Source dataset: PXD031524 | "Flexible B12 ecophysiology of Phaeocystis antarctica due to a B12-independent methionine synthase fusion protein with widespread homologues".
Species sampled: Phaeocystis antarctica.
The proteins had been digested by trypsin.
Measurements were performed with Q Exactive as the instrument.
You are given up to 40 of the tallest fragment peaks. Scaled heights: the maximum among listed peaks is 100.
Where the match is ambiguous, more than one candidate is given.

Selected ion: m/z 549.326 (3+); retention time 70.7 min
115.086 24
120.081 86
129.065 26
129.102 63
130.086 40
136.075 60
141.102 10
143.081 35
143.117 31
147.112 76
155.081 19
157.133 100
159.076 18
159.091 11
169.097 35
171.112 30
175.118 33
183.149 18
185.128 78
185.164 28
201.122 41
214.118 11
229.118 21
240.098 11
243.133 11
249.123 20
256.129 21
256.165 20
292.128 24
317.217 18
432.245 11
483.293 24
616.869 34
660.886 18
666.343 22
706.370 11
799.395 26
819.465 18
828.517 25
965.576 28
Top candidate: LAAASPAVHALVLDAVK
Reliability: very strong, 99%
Modified residues: none; Chemical formula: C75H128N20O21; Monoisotopic mass: 1644.9563 Da; Backbone bonds with an ion: 8 of 16; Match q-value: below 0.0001; Protein: Uncharacterized protein (PANT1444_LOCUS12415, A0A7S0ESU8); Location: 79-95; Organism: Phaeocystis antarctica; Order not fixed by the main ion series: L1-A2, A4-S5, P6-V8, A10-L13, A15-V16
Annotation:
115.086 24 ?
120.081 86 ?
129.065 26 ?
129.102 63 y(1)-18
130.086 40 y(1)-17
136.075 60 ?
141.102 10 ?
143.081 35 ?
143.117 31 ?
147.112 76 y(1)
155.081 19 ?
157.133 100 a(2)
159.076 18 ?
159.091 11 ?
169.097 35 ?
171.112 30 ?
175.118 33 ?
183.149 18 ?
185.128 78 b(2)
185.164 28 ?
201.122 41 ?
214.118 11 internal AAA
229.118 21 ?
240.098 11 ?
243.133 11 ?
249.123 20 ?
256.129 21 internal ASP
256.165 20 b(3)
292.128 24 ?
317.217 18 y(3)
432.245 11 y(4)
483.293 24 y(9)^2
616.869 34 y(12)^2
660.886 18 ?
666.343 22 ?
706.370 11 ?
799.395 26 ?
819.465 18 ?
828.517 25 y(8)
965.576 28 y(9)